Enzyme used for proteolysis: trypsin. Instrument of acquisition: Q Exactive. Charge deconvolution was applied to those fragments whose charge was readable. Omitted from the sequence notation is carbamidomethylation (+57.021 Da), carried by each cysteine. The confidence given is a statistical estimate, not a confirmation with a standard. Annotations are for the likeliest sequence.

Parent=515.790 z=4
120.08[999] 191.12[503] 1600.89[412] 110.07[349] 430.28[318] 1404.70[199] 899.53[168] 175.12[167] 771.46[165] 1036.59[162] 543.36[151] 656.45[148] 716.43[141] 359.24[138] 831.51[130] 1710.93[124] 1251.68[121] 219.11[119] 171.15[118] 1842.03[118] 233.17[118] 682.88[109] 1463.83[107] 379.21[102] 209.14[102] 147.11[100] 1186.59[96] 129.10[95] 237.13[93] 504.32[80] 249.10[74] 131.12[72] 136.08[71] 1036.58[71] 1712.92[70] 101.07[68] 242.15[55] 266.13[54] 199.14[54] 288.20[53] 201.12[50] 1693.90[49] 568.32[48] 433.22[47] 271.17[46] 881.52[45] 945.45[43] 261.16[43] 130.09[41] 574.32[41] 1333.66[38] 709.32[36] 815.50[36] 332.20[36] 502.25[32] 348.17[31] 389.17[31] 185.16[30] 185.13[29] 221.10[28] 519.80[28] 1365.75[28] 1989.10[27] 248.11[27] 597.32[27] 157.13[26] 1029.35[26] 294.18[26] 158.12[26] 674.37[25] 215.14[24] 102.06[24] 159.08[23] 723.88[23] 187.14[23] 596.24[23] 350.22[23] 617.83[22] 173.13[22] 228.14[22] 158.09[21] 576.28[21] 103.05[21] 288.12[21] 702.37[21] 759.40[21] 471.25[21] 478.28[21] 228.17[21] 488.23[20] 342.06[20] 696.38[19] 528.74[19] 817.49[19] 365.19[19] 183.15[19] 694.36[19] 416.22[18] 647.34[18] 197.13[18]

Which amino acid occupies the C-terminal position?
That is arginine (R).

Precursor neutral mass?
2059.131 Da; that is (m/z − 1.00728) times 4.

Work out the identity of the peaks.
175.12  y1 +R
288.20  y2 +I
359.24  y3 +A
430.28  y4 +A
543.36  y5 +L
656.45  y6 +L
899.53  y8 +QD
1036.59  y9 +H
1251.68  y11 +SQ
682.88  y12++ +I
1463.83  y13 +V
1600.89  y14 +H
1842.03  y16 +LQ
1989.10  y17 +F
219.11  b2 +AF
696.38  b6
1404.70  b12
759.40  b13++ +L
158.09  y1-NH3
271.17  y2-NH3
881.52  y8-H2O
574.32  y10-NH3++
617.83  y11-NH3++
674.37  y12-NH3++
1710.93  y15-H2O
191.12  a2
157.13  internal LA-CO
173.13  internal IS-CO
185.13  internal LA
201.12  internal IS
209.14  internal HV-CO
233.17  internal FL-CO
237.13  internal HV
242.15  internal LQ
261.16  internal FL
266.13  internal QH
350.22  internal HVI
365.19  internal QHV
379.21  internal LQH
478.28  internal LQHV
101.07  immonium Q
110.07  immonium H
120.08  immonium F

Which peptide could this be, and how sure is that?
AFLQHVISQHQDLLAAIR
Confidence: very high, 99%
Other contenders: none close

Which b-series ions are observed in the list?
b2, b6, b12 and b13.

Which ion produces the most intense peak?
Assignment for m/z 120.08: immonium F, i.e. the immonium ion of phenylalanine.

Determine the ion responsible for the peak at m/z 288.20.
m/z 288.20 is y2: the last 2 residues (IR), charge 1+.

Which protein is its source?
ATP synthase subunit alpha (atp5fa1, Q08BA1), residues 509 to 526.